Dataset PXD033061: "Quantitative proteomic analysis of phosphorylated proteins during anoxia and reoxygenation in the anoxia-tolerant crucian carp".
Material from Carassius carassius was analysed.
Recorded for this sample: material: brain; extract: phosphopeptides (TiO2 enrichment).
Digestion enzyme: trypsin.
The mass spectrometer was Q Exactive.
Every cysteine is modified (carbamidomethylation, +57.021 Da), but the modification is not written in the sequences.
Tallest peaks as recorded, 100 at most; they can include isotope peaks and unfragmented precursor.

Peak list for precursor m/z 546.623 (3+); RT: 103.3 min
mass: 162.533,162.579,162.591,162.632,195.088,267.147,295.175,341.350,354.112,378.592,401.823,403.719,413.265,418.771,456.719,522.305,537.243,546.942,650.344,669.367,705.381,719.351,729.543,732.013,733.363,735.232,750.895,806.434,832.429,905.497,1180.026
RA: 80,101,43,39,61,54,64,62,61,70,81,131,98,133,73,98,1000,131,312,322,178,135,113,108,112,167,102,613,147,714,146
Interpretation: HGEVNPVVHFFRSL
Confidence in the match: 99%
Modified residues: none; Chemical formula: C76H112N22O19; Calculated monoisotopic mass: 1636.8474 Da; Intensity explained: 59%; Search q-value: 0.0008; Protein match: Myelin basic protein (LOC113062336, A0A6P6LTU6); Location: 50-63; Observed mass: 1636.847 Da; Specificity: one end was not made by the enzyme
Interpreted peaks: 537.243 = b5+, 905.497 = y7+, 806.434 = y6+, 669.367 = y5+, 832.429 = b8+, 403.719 = y6++, 733.363 = b7+, 750.895 = y13++, 522.305 = y4+, 195.088 = b2+